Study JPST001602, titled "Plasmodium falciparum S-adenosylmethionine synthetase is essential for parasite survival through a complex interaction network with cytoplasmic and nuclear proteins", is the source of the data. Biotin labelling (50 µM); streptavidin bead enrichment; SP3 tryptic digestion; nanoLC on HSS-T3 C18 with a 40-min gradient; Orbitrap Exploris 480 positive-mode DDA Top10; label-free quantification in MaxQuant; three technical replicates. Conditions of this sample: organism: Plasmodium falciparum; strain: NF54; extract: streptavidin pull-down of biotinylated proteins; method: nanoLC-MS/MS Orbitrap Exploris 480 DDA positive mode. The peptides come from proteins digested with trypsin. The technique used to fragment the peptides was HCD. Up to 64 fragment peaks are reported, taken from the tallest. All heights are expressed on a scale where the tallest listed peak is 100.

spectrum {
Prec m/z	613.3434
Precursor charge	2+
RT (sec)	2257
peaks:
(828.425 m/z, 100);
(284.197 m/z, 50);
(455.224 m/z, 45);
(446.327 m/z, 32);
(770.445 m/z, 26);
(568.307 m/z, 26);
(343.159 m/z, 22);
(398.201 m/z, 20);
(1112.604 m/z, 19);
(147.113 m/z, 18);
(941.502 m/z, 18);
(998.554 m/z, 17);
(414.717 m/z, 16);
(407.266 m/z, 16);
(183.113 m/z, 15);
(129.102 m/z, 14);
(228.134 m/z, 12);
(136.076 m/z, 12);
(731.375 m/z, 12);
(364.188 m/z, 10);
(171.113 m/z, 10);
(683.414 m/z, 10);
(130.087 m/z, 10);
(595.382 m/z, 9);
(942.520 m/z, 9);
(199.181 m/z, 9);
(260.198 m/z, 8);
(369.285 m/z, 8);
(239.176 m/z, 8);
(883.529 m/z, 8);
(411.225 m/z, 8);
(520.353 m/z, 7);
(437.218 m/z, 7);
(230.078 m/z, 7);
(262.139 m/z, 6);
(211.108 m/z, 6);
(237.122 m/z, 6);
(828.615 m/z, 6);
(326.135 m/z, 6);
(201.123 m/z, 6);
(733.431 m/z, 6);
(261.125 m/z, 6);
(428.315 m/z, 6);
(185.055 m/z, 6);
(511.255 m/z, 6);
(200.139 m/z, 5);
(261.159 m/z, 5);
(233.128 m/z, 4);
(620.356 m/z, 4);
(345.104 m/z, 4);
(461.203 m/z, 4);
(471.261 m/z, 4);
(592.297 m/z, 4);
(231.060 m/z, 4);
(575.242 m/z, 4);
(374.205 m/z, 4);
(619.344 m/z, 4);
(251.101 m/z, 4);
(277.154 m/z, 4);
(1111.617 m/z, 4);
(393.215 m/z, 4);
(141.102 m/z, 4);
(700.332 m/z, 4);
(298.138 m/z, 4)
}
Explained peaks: 147.113 is y1, 260.198 is y2, 407.266 is y3, 520.353 is y4, 683.414 is y5, 770.445 is y6, 883.529 is y7, 998.554 is y8, 1112.604 is y9, 228.134 is b2, 343.159 is b3, 129.102 is y1-H2O, 130.087 is y1-NH3, 211.108 is b2-NH3, 326.135 is b3-NH3, 200.139 is a2, 364.188 is internal LSY, 511.255 is internal SYIF, 136.076 is immonium Y
Best candidate: INDLSYIFLK
Match confidence: probable, 90%
Formula: C59H92N12O16
Theoretical neutral mass: 1224.6754 Da
Error: -2.6 ppm
Intensity explained: 31%
Bonds covered: 9 of 9
Order taken from the database: none